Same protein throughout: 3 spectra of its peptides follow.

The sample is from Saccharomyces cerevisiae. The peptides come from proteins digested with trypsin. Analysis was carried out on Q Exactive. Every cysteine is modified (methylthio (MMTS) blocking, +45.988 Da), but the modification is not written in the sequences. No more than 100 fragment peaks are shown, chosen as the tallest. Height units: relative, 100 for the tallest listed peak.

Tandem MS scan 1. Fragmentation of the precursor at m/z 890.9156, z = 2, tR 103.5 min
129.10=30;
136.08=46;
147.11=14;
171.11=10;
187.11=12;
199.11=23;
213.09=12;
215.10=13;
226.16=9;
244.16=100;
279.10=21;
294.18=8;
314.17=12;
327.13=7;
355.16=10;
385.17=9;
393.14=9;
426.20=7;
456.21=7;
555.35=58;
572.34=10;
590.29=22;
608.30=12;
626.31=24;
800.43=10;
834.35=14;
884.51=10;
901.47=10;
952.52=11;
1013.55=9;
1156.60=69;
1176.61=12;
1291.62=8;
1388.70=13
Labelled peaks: {"y1-H2O": 129.10, "imm(Y)": 136.08, "y1": 147.11, "internal-PT-CO": 171.11, "internal-PT": 199.11, "internal-PD": 213.09, "y2-H2O": 226.16, "y2": 244.16, "b2": 279.10, "internal-DNP": 327.13, "b3": 393.14, "y5": 555.35, "y8": 884.51, "y9": 1013.55, "y10": 1176.61, "y11": 1291.62, "y12": 1388.70}
Matches: {"YDNPDYETLDPTIPK": "firm, 99%"}

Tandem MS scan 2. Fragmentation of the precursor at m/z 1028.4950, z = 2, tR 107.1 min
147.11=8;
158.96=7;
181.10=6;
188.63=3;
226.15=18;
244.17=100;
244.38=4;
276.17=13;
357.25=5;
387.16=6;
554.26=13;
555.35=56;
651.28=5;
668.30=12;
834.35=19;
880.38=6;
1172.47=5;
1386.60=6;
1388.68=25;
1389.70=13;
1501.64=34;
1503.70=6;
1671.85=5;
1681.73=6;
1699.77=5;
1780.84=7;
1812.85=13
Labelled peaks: {"y1": 147.11, "y2-H2O": 226.15, "y2": 244.17, "b2": 276.17, "y3": 357.25, "b4": 554.26, "y5": 555.35, "b5-NH3": 651.28, "b5": 668.30, "b7": 880.38, "b9": 1172.47, "b11": 1386.60, "y12": 1388.68, "b12": 1501.64, "b14-H2O": 1681.73, "b14": 1699.77, "y15": 1780.84, "b15": 1812.85}
Matches: {"FKYDNPDYETLDPTIPK": "firm, 99%"}

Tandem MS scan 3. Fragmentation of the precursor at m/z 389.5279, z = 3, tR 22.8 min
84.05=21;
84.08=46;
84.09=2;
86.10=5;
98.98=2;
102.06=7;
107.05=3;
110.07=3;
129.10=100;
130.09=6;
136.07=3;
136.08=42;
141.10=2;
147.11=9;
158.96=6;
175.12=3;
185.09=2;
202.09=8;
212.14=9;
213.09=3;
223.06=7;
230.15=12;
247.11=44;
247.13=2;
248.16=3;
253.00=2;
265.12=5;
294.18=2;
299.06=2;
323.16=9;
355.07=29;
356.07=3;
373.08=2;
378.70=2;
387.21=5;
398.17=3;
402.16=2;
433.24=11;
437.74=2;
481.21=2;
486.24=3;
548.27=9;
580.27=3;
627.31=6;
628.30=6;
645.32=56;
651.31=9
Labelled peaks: {"imm(E-H2O)": 84.05, "imm(K-NH3)": 84.08, "a1": 102.06, "y1-H2O": 129.10, "y1-NH3": 130.09, "imm(Y)": 136.08, "y1": 147.11, "y2-H2O": 230.15, "y2": 248.16, "a2": 265.12, "y6++": 323.16, "y7-NH3++": 378.70, "y7++": 387.21, "internal-PDGQ": 398.17, "y4": 433.24, "y8++": 437.74, "y5": 548.27, "y6-H2O": 627.31, "y6-NH3": 628.30, "y6": 645.32}
Matches: {"EYTKPDGQTK": "firm, 99%"}

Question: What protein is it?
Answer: Probable transporter AQR1 (AQR1, P53943).

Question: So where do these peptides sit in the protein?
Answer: EYTKPDGQTK (26-35), FKYDNPDYETLDPTIPK (310-326), YDNPDYETLDPTIPK (312-326).

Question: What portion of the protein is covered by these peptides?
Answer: covered=27; length=586 residues; coverage=5%